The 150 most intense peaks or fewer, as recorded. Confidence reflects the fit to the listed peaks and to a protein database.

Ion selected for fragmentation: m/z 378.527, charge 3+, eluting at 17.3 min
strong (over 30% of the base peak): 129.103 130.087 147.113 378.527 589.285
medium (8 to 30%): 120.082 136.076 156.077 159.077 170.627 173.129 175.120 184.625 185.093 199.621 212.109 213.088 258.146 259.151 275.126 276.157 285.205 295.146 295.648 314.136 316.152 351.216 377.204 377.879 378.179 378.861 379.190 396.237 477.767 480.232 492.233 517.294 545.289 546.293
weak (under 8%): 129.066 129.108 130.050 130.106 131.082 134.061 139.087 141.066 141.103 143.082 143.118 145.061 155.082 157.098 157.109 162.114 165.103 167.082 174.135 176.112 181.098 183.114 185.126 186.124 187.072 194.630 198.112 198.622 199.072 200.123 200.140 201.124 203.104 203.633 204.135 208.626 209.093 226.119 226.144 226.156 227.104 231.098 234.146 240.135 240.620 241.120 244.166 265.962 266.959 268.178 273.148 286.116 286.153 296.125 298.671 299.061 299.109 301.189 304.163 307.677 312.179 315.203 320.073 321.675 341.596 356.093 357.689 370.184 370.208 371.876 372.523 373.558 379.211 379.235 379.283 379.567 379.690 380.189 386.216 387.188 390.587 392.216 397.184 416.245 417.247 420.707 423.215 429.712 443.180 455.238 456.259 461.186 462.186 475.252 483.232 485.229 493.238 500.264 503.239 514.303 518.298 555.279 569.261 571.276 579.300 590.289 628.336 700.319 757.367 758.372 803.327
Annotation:
129.103  y1-H2O
130.087  y1-NH3
147.113  y1
199.621  b3-H2O^2
200.123  b3-H2O^2 13C
208.626  b3^2
258.146  y2-H2O
268.178  b2-NH3
273.148  b4^2
276.157  y2
285.205  b2
295.146  y5^2
295.648  y5^2 13C
296.125  int(PDT-H2O)
314.136  int(PDT)
321.675  b5^2
370.184  b6-H2O^2
372.523  p-H2O^3
378.527  p^3
378.861  p^3 13C
416.245  b3
417.247  b3 13C
420.707  b7-H2O^2
429.712  b7^2
443.180  int(EPDT)
480.232  y8-H2O^2
485.229  b8-H2O^2
492.233  y4
493.238  y4 13C
517.294  a4
518.298  a4 13C
545.289  b4
546.293  b4 13C
571.276  y5-H2O
589.285  y5
590.289  y5 13C
700.319  y6-H2O
757.367  b6
758.372  b6 13C
Likeliest peptide: RKMEPDTEK
Confidence: very strong, 99%
Chemical formula: C46H80N14O17S | Calculated mass: 1132.5547 Da | Matched intensity: 46% | Precursor neutral mass: 1132.559 Da

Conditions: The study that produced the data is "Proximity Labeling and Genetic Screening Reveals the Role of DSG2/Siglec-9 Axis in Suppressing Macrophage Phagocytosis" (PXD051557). Sample: Homo sapiens. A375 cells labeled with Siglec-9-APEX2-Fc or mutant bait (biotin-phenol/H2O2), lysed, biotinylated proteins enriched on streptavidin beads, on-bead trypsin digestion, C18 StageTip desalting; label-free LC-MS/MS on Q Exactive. Enzyme: trypsin. Instrument used: Q Exactive. Fragmentation used: HCD.